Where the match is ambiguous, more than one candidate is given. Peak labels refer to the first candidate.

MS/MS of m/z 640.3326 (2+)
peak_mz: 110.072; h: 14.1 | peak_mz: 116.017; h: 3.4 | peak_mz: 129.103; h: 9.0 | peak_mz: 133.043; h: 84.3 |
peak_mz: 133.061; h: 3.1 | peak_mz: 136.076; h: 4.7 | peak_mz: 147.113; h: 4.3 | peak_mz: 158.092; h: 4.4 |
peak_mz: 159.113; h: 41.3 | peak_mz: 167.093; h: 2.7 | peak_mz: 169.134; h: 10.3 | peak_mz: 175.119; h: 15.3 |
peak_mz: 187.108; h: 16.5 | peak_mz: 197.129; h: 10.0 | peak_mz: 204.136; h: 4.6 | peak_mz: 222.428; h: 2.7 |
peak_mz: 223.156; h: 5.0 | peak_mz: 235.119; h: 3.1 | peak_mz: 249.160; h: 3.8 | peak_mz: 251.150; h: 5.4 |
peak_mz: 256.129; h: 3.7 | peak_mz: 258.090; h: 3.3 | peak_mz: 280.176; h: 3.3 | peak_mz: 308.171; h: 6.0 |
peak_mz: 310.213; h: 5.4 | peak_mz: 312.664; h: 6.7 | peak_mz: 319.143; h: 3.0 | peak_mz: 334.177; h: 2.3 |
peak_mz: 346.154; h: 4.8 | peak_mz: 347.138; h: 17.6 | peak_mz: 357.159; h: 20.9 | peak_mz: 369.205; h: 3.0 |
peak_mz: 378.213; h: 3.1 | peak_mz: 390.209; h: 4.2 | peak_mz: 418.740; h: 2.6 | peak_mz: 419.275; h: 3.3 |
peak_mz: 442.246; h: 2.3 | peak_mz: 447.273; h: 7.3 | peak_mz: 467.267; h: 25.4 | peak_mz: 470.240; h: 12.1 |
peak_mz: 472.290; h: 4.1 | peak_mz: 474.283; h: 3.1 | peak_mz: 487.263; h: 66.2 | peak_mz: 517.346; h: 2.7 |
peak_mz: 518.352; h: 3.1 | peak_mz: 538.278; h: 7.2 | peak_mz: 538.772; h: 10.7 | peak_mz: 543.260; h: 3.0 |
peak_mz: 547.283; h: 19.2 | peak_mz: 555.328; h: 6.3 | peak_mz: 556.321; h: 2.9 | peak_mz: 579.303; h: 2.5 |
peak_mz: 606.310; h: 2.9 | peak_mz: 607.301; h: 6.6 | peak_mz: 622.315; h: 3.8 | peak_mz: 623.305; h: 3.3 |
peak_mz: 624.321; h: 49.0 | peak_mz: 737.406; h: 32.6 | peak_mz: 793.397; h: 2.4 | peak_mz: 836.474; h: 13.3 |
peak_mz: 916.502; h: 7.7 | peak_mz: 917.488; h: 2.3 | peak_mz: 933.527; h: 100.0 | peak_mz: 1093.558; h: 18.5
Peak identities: {"933.527": "y8", "133.043": "C(cam) immonium", "487.263": "y4", "624.321": "y5", "159.113": "a2", "737.406": "y6", "467.267": "y8++", "357.159": "int(VC(cam)P)", "547.283": "y9++", "1093.558": "y9", "347.138": "b3", "187.108": "b2", "175.119": "y1", "110.072": "H immonium", "836.474": "y7", "470.240": "y4-NH3", "538.772": "y9-NH3++", "169.134": "int(PV-CO)", "197.129": "int(PV)", "916.502": "y8-NH3", "447.273": "int(PVLH)", "538.278": "y9-H2O++", "312.664": "y5++", "607.301": "y5-NH3", "310.213": "int(PVL)", "251.150": "int(LH)", "223.156": "int(LH-CO)", "158.092": "y1-NH3", "390.209": "y3", "258.090": "int(C(cam)P)", "235.119": "int(HP)", "319.143": "a3", "369.205": "y6++", "543.260": "b5", "606.310": "y5-H2O", "418.740": "y7++", "793.397": "b7"}
Assignment: SVC(cam)PVLHPSQR
ID confidence: confident, 99%
Modifications: carbamidomethylation on C3; Precursor error: +0.3 ppm; Share of listed intensity explained: 87%; Cleavages seen: 8 of 10; Protein: Elongator complex protein 2 (ELP2, Q6IA86); Position in protein: 727-737; Protein's organism: Homo sapiens

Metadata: Sample origin: Homo sapiens. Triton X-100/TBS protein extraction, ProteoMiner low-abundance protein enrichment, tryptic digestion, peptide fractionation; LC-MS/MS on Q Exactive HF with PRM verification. Sample conditions: material: liver tissue; method: LC-MS/MS, Q Exactive HF. MS2 fragmentation method: HCD.